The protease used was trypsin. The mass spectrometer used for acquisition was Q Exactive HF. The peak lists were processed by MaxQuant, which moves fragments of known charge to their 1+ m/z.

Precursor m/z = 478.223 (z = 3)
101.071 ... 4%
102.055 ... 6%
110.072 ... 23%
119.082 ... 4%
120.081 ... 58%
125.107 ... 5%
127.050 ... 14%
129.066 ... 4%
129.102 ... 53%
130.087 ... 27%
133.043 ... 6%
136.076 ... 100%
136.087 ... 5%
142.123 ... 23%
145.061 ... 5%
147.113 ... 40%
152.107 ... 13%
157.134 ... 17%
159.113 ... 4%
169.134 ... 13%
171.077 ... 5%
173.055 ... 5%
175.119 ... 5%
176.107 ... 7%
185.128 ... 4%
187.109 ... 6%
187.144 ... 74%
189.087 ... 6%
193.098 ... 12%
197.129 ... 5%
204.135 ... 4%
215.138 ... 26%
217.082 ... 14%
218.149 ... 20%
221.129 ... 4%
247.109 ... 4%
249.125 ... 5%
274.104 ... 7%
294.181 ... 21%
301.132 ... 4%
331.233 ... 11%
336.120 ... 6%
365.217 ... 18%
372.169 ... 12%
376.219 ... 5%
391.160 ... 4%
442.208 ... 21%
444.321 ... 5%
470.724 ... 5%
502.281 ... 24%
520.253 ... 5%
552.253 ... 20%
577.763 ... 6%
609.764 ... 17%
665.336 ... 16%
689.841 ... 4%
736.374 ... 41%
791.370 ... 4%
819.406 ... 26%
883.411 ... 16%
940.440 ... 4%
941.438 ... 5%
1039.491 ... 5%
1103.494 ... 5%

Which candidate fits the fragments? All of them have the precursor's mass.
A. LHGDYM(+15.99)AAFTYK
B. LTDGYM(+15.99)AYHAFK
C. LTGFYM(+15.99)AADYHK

B: LTDGYM(+15.99)AYHAFK. Ion matches (b and y): 1 for A, 12 for B and 3 for C.

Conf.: very strong, 99%
Peak identities:
- 147.11: y1
- 294.18: y2
- 365.22: y3
- 502.28: y4
- 665.34: y5
- 736.37: y6
- 883.41: y7
- 442.21: y7++
- 1103.49: y9
- 552.25: y9++
- 609.76: y10++
- 215.14: b2
- 129.10: y1-H2O
- 130.09: y1-NH3
- 1039.49: y9-CH4SO
- 520.25: y9-CH4SO++
- 577.76: y10-CH4SO++
- 197.13: b2-H2O
- 187.14: a2
- 145.06: internal DG-CO
- 173.06: internal DG
- 189.09: internal TD-CO
- 217.08: internal TD
- 274.10: internal TDG
- 336.12: internal DGY
- 372.17: internal AYH
- 110.07: immonium H
- 120.08: immonium F
- 136.08: immonium Y